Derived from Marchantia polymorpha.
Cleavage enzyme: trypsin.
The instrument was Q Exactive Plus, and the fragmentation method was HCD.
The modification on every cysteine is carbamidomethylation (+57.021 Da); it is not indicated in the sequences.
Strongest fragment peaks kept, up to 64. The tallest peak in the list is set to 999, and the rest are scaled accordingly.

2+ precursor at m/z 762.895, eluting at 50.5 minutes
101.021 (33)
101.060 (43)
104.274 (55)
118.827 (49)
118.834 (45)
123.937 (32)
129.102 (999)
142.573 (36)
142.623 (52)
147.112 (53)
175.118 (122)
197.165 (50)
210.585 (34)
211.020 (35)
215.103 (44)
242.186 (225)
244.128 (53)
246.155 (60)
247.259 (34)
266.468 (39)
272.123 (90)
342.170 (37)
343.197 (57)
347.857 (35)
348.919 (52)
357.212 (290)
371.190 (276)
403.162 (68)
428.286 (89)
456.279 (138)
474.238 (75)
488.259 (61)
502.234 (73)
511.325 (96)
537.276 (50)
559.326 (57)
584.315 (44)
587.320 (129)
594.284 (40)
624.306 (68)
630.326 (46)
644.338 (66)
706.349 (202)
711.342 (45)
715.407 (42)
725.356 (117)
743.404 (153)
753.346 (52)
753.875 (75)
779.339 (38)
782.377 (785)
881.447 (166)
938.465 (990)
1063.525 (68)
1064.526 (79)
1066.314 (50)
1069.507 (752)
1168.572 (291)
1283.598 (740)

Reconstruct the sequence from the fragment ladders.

A precursor at m/z 762.895 with charge 2+ means a neutral mass of 1523.775 Da.

y series, read from the C-terminus, starting from water plus a proton (19.018):
y1 175.118: +156.100 = R
y2 246.155: +71.037 = A
y4 537.276: +291.121 = tentatively Q + Y, order unknown
y5 624.306: +87.030 = S
y6 725.356: +101.050 = T
y7 782.377: +57.021 = G
y8 881.447: +99.070 = V
y9 938.465: +57.018 = G
y10 1069.507: +131.042 = M
y11 1168.572: +99.065 = V
y12 1283.598: +115.026 = D
From: last y ion; to: whole peptide (MH+); difference: 241.18 = tentatively K + L/I, order unknown

b ions in order from the N-terminus, measured from a proton (1.007):
b2 242.186: +241.179 = tentatively K + L/I, order unknown
b3 357.212: +115.026 = D
b4 456.279: +99.067 = V
b5 587.320: +131.041 = M
b6 644.338: +57.018 = G
b7 743.404: +99.066 = V

Reading, N- to C-terminus: <241.179>DVMGVGTS<291.121>AR (unresolved stretches are given as masses).

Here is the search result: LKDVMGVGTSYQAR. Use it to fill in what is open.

LK weighs 241.179, for the gap of 241.179.
YQ weighs 291.122, for the gap of 291.121.
Its calculated mass is 1523.777 Da, and the precursor gives 1523.775.

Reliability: 99%
Labelled peaks:
y1 175.118
internal-DV 215.103
b2 242.186
internal-KD 244.128
y2 246.155
internal-KDV 343.197
b3 357.212
internal-DVMG 403.162
a4 428.286
b4 456.279
internal-KDVM 474.238
y4 537.276
a5 559.326
b5 587.320
y5 624.306
b6 644.338
y13^2 706.349
y6 725.356
b7 743.404
y7 782.377
y8 881.447
y9 938.465
y10 1069.507
y11 1168.572
y12 1283.598